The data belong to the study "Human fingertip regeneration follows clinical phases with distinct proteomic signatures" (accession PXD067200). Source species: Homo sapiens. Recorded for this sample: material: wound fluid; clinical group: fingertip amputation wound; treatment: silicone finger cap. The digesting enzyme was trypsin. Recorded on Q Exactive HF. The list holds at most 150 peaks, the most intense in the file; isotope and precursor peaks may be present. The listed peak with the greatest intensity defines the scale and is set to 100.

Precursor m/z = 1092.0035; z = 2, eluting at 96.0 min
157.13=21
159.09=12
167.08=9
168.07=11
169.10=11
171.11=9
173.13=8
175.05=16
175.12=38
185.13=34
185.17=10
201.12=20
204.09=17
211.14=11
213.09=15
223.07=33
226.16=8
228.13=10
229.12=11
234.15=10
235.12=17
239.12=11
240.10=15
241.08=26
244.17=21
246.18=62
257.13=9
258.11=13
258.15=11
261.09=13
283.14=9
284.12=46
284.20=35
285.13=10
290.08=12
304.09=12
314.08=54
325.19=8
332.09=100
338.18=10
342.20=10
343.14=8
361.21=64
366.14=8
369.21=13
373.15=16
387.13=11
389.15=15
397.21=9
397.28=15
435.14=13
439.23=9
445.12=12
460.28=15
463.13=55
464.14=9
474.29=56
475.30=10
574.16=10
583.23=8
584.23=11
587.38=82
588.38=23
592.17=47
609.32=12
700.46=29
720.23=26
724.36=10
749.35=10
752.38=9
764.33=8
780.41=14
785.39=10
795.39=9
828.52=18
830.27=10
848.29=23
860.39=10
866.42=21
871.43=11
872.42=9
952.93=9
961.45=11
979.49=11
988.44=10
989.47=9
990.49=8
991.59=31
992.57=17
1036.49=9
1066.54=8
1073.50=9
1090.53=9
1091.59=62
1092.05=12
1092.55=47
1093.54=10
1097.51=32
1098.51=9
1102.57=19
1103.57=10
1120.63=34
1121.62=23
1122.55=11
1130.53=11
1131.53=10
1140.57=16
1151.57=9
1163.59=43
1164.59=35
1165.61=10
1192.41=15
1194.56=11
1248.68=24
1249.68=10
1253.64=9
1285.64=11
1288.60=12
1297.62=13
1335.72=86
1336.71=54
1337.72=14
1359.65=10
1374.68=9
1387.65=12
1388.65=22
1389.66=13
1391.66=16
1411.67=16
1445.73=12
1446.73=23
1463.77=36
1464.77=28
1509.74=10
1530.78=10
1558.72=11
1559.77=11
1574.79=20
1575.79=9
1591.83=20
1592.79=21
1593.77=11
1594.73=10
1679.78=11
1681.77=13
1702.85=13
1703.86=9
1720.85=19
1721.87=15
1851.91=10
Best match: [Acetyl]-C[Carbamidomethyl]EMEQQSQEYQILLDVK
Confidence: 80%
Measured neutral mass: 2181.992 Da
Peak labels: b2+ at 332.09, y11+ at 1335.72, y5+ at 587.38, y3+ at 361.21, y2+ at 246.18, y4+ at 474.29, b3+ at 463.13, y11+ isotope at 1336.71, b2-H2O+ at 314.08, b4+ at 592.17, y12+ at 1463.77, y9+ at 1120.63, y8+ at 991.59, y6+ at 700.46, y12+ isotope at 1464.77, b5+ at 720.23, y10+ at 1248.68, y12-NH3+ at 1446.73, b6+ at 848.29, y5+ isotope at 588.38, y13-NH3+ at 1574.79, internal LD-CO at 201.12, y13+ at 1591.83, y7+ at 828.52, a1+ at 175.05, internal EQ-H2O at 240.10, b9+ at 1192.41, internal MEQ at 389.15, y11+ 2nd isotope at 1337.72, internal EQ at 258.11, internal EM at 261.09, y14-H2O+ at 1702.85, a3+ at 435.14, a2+ at 304.09, b3-H2O+ at 445.12, internal LD at 229.12, y10+ isotope at 1249.68, internal LLD at 342.20, y15+ at 1851.91, b4-H2O+ at 574.16, b6-H2O+ at 830.27, y4+ isotope at 475.30, y13-NH3+ isotope at 1575.79, y14-H2O+ isotope at 1703.86, internal QQ at 257.13